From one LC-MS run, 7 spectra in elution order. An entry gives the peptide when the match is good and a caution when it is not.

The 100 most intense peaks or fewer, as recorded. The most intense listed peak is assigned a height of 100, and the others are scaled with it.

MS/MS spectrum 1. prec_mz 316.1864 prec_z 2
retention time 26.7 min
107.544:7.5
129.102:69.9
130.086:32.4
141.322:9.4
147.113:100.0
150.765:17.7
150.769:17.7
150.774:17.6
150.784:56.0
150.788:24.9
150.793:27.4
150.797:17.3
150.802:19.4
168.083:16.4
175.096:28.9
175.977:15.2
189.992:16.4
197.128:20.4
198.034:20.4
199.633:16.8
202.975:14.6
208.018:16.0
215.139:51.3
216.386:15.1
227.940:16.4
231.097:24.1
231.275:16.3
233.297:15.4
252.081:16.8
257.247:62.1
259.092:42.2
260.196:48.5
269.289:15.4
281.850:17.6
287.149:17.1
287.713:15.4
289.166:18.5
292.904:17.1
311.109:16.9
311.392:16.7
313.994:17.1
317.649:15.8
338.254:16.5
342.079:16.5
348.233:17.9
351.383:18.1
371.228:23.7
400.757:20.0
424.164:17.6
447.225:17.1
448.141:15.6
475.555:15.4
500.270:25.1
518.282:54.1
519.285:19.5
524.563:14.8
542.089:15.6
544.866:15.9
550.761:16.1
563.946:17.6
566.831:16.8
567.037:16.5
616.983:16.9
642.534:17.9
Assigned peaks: no ion series assigned
Proposed peptides: no confident match
Neutral mass: 630.358 Da

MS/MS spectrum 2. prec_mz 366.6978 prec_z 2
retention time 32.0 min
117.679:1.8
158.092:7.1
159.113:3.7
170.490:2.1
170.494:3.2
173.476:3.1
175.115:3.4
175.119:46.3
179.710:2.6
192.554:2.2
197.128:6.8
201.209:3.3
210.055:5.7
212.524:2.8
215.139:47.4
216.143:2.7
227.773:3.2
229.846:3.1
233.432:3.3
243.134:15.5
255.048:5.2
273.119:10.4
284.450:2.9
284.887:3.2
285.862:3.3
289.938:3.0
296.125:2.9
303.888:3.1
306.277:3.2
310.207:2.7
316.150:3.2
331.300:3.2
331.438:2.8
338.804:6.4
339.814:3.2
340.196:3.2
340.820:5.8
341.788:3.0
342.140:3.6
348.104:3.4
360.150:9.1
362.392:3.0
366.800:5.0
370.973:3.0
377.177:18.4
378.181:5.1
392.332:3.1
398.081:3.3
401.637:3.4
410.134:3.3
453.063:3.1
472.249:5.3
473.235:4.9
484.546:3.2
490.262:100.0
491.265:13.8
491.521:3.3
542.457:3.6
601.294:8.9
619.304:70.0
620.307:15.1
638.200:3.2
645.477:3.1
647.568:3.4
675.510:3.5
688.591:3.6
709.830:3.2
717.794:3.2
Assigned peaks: no ion series assigned
Proposed peptides: no reliable match
Neutral mass: 731.381 Da

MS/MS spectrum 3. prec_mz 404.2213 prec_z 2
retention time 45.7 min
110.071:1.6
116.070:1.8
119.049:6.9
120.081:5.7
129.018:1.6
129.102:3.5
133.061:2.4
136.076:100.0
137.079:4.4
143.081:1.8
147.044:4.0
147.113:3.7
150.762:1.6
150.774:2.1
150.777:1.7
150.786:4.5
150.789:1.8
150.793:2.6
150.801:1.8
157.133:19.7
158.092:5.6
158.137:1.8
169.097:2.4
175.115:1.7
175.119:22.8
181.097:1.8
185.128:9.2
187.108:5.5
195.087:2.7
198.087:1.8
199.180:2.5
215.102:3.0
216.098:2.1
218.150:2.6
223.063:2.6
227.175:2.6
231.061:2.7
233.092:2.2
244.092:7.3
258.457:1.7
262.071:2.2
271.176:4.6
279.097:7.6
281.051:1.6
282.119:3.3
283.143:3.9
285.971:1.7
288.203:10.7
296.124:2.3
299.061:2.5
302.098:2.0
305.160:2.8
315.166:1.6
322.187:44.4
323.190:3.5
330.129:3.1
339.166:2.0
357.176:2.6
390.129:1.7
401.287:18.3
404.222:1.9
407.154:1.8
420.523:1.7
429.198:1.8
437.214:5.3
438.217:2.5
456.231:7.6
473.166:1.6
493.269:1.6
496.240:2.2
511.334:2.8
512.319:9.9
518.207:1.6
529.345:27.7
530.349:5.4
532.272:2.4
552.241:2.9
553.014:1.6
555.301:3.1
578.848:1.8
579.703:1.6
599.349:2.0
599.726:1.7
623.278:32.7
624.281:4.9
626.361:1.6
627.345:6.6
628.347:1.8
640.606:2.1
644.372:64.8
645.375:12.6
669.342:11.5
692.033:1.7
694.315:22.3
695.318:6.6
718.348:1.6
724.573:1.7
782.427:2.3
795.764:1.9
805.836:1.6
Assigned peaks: no ion series assigned
Proposed peptides: none found
Neutral mass: 806.428 Da

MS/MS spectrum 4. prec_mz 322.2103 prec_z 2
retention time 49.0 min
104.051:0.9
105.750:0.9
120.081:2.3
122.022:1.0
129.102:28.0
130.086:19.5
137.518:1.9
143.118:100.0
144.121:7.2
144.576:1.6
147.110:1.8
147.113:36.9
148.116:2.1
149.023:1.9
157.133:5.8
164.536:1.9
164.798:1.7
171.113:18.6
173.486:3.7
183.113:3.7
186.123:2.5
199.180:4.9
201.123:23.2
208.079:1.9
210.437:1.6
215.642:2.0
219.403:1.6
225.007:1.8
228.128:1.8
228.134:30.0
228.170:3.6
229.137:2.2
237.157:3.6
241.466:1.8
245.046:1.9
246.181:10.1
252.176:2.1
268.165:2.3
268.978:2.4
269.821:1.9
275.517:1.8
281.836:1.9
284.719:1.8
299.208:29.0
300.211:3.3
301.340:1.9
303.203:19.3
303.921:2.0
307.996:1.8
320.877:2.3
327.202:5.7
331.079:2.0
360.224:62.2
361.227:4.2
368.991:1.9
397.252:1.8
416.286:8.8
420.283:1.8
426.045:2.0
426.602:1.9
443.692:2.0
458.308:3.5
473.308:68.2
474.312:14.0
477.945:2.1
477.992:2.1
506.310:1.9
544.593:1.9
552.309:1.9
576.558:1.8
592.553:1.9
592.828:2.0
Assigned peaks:
m/z 147.113: y1 +K
m/z 246.181: y2 +V
m/z 303.203: y3 +G
m/z 360.224: y4 +G
m/z 473.308: y5 +L
m/z 237.157: y5²⁺
m/z 171.113: b2 +GL
m/z 129.102: y1-H2O
m/z 130.086: y1-NH3
m/z 228.170: y2-H2O
m/z 143.118: a2
m/z 228.134: int LGG
m/z 327.202: int LGGV
m/z 144.121: a2 M+1
m/z 148.116: y1 M+1
m/z 229.137: int LGG M+1
m/z 361.227: y4 M+1
m/z 474.312: y5 M+1
Proposed peptides:
1) GLLGGVK, favoured, 80%
Neutral mass: 642.406 Da

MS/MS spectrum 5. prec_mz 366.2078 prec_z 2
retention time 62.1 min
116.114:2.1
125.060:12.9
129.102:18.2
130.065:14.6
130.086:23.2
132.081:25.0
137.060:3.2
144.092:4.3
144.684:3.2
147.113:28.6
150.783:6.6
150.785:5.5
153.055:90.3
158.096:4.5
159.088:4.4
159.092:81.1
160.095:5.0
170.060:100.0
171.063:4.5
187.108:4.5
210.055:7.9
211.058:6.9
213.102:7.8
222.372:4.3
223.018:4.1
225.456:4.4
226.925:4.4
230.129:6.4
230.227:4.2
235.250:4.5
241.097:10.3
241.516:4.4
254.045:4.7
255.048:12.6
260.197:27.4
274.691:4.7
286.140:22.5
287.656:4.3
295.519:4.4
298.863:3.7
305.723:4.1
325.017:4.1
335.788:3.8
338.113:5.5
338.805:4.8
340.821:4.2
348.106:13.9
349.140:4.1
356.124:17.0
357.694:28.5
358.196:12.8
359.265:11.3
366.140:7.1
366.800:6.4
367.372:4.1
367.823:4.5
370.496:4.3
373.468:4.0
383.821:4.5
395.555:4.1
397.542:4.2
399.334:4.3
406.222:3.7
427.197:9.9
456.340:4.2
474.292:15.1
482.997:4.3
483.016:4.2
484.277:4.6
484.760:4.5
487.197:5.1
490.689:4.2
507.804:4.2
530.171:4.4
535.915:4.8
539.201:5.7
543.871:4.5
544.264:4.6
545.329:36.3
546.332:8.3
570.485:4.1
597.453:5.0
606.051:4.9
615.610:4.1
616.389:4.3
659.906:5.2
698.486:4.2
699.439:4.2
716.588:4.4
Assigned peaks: no ion series assigned
Proposed peptides: not identified
Neutral mass: 730.401 Da

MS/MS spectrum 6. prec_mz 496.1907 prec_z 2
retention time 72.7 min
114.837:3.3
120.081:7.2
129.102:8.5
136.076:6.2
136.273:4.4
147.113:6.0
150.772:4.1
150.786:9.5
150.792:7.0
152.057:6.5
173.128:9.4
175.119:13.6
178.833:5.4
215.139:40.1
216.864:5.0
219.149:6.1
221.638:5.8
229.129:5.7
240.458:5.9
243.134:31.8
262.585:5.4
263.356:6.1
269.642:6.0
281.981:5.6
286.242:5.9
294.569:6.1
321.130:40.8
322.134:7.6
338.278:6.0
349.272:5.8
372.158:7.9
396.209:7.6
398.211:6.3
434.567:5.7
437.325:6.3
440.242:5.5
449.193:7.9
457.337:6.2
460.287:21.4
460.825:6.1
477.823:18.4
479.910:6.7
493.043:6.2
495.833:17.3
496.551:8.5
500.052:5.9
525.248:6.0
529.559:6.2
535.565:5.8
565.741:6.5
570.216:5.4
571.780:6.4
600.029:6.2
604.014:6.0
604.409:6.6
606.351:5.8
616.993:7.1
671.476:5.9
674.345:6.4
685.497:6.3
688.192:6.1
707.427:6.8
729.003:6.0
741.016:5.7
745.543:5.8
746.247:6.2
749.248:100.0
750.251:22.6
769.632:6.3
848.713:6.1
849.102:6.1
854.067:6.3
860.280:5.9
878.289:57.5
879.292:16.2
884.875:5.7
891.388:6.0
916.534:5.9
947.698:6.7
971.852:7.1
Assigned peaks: no ion series assigned
Proposed peptides: no peptide assigned
Neutral mass: 990.367 Da

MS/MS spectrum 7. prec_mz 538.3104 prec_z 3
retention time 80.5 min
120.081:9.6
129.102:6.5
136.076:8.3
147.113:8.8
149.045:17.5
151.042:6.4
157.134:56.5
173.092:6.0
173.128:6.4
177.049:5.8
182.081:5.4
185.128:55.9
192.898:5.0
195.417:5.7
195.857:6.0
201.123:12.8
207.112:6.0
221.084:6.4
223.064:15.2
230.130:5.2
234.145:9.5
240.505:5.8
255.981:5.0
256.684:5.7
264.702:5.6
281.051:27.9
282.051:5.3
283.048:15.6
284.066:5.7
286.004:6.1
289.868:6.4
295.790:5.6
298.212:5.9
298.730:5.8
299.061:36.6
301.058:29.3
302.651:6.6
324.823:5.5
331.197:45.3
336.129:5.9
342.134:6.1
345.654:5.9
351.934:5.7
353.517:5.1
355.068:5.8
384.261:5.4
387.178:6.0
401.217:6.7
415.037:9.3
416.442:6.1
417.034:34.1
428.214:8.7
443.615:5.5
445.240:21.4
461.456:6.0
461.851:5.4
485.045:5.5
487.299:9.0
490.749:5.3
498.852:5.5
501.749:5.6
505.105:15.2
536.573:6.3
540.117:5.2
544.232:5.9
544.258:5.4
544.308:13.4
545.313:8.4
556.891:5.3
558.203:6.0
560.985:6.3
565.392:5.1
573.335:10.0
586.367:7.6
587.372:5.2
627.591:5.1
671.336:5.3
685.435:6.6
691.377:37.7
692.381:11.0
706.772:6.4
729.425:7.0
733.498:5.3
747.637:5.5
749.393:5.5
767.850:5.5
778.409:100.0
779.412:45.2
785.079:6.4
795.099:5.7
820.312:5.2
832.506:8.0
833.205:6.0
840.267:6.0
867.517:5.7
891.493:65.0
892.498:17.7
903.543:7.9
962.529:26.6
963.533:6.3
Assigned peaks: no ion series assigned
Proposed peptides: no peptide assigned
Neutral mass: 1611.909 Da

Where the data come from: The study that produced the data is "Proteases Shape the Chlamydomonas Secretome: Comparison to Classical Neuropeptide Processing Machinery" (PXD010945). Source organism: Chlamydomonas reinhardtii. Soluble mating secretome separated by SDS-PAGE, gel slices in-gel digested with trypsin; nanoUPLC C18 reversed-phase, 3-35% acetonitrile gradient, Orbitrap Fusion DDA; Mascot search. The sample: material: soluble secretome of mating gametes; extract: SDS-PAGE gel slice, tryptic digest. Proteins were cut into peptides with trypsin. Note that the instrument was Orbitrap Fusion.